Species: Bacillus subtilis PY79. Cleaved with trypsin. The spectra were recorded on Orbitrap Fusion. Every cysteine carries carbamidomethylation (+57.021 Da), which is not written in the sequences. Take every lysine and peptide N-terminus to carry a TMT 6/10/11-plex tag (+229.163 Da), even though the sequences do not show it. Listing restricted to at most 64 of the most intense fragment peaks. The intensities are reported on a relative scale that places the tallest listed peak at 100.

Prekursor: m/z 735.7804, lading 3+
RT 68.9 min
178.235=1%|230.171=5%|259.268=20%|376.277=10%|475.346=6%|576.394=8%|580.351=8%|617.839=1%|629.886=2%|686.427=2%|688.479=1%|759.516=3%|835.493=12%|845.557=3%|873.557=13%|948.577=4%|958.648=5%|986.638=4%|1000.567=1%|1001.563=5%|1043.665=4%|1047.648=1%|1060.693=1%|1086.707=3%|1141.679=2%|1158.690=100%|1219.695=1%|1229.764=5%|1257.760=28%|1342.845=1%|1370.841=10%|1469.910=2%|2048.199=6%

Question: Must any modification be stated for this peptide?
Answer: No reportable modification.

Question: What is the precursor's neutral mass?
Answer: It comes to 2204.319 Da, via (m/z − 1.00728) × 3.

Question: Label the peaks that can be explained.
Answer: y1 +K at 376.277, y2 +V at 475.346, y3 +T at 576.394, y5 +VC at 835.493, y6 +I at 948.577, y7 +V at 1047.648, y9 +GD at 1219.695, b2 +KT at 688.479, b3 +A at 759.516, b4 +N at 873.557, b5 +I at 986.638, b6 +G at 1043.665, b7 +D at 1158.690, b8 +V at 1257.760, b9 +I at 1370.841, b10 +V at 1469.910, a5 at 958.648, a8 at 1229.764, a9 at 1342.845, intact tag at 230.171

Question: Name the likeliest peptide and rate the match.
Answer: KTANIGDVIVCTVK - 0.99

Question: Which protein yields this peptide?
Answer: Large ribosomal subunit protein uL14 (rplN, P12875), residues 31 to 44.

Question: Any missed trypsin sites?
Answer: Missed sites: 1, after K1.

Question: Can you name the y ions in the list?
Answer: y1, y2, y3, y5, y6, y7 and y9.

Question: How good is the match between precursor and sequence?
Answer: The error is +1.0 ppm relative to the theoretical m/z of 735.7796.